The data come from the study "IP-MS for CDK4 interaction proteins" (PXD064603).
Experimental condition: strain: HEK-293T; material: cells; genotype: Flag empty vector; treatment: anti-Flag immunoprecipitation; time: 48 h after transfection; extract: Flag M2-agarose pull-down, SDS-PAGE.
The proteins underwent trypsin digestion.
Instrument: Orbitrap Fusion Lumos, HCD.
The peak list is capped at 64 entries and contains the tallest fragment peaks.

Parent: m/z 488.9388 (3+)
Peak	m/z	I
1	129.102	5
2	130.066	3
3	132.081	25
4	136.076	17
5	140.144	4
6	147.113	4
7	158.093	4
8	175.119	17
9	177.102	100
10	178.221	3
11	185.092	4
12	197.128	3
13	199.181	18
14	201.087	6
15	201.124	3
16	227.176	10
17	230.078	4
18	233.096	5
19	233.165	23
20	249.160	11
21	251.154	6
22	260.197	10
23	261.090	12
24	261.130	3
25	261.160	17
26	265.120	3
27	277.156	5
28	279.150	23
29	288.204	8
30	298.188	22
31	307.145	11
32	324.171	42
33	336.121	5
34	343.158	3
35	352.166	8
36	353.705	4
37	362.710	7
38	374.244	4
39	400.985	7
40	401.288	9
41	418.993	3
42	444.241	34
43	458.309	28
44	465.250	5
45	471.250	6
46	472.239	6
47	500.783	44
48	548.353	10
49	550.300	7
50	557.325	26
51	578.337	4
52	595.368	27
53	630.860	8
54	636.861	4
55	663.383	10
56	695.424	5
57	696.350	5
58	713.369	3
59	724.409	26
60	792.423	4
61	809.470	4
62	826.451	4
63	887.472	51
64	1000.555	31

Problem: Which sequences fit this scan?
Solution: (+57.02)-FFILYEHGLLR - 85%; something else - 15%

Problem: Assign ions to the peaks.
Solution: {"Y immonium": 136.076, "y1-17": 158.093, "y1": 175.119, "a1": 177.102, "int(IL-28)": 199.181, "int(IL)": 227.176, "int(FI-28)": 233.165, "int(LY-28)": 249.160, "int(FI)": 261.160, "int(LY)": 277.156, "y2": 288.204, "y5(2+)": 298.188, "a2": 324.171, "b2": 352.166, "y6-18(2+)": 353.705, "y6(2+)": 362.710, "int(FIL)": 374.244, "y3": 401.288, "y7(2+)": 444.241, "y4": 458.309, "b3": 465.250, "y8(2+)": 500.783, "y9(2+)": 557.325, "b4": 578.337, "y5": 595.368, "y10(2+)": 630.860, "y6": 724.409, "y7": 887.472, "y8": 1000.555}

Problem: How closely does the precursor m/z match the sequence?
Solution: Since the calculated m/z is 488.9381, the error works out to +1.4 ppm.

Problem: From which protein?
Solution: Myosin phosphatase Rho-interacting protein (MPRIP, Q6WCQ1), residues 73 to 83.

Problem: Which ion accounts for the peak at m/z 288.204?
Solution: The peak at m/z 288.204 comes from y2, that is, the last 2 residues (LR), charge 1+.